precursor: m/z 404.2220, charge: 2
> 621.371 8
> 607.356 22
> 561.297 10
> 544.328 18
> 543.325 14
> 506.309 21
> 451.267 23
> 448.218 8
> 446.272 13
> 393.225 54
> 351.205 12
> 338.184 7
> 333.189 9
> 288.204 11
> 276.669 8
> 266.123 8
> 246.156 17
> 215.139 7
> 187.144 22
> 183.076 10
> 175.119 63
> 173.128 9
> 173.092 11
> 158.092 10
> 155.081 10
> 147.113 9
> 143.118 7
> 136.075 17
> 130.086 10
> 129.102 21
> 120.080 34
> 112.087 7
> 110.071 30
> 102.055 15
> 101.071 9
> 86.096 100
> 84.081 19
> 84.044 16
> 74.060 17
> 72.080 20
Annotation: 175.119 is y1 +R, 246.156 is y2 +A, 393.225 is y3 +F, 506.309 is y4 +L, 607.356 is y5 +T, 158.092 is y1-NH3, 183.076 is b2-H2O, 102.055 is a1, 173.092 is a2, 187.144 is int(TL-CO), 215.139 is int(TL), 74.060 is Imm-T, 84.044 is Imm-E-H2O, 86.096 is Imm-L/I, 112.087 is Imm-R-NH3, 120.080 is Imm-F
Ranked matches:
* EATLFAR [99%]
Monoisotopic mass: 806.4287 Da | Precursor error: +1.0 ppm | Share of listed intensity explained: 58% | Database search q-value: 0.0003 | Protein match: Uncharacterized protein (TGME49_230220, S8F315) | Order taken from the database: E1-A2

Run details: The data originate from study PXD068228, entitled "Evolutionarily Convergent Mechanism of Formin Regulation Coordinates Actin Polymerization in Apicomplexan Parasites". Sample: Toxoplasma gondii ME49. Experimental condition: strain: ME49; extract: in-gel tryptic digest. The peptides come from proteins digested with trypsin. The spectra were recorded on Orbitrap Eclipse.